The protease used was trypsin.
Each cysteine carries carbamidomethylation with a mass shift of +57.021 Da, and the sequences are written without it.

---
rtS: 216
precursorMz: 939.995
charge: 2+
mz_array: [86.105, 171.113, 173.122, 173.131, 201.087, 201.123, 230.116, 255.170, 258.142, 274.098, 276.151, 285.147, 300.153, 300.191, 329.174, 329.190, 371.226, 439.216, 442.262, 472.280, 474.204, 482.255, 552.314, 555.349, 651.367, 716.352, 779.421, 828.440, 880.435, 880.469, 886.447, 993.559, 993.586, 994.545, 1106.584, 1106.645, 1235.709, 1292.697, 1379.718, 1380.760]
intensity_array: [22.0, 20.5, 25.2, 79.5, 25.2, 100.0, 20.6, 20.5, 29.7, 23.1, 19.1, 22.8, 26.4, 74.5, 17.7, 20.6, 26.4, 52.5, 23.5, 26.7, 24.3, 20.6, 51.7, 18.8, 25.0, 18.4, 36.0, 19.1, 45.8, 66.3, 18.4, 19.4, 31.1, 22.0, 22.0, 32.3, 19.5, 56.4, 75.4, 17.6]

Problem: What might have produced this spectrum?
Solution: SIVAESGELITQVLYEK
Estimated probability: 99%

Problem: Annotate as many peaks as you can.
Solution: {"201.123": "b2", "173.131": "a2", "1379.718": "y12", "300.191": "b3", "880.469": "y7", "1292.697": "y11", "439.216": "y3", "779.421": "y6", "1106.645": "y9", "258.142": "y2-H2O", "300.153": "internal VAE", "371.226": "b4", "201.087": "internal AE", "651.367": "y5", "442.262": "internal ITQV", "482.255": "b5-H2O", "171.113": "internal VA", "1235.709": "y10", "993.559": "y8", "276.151": "y2", "886.447": "b9"}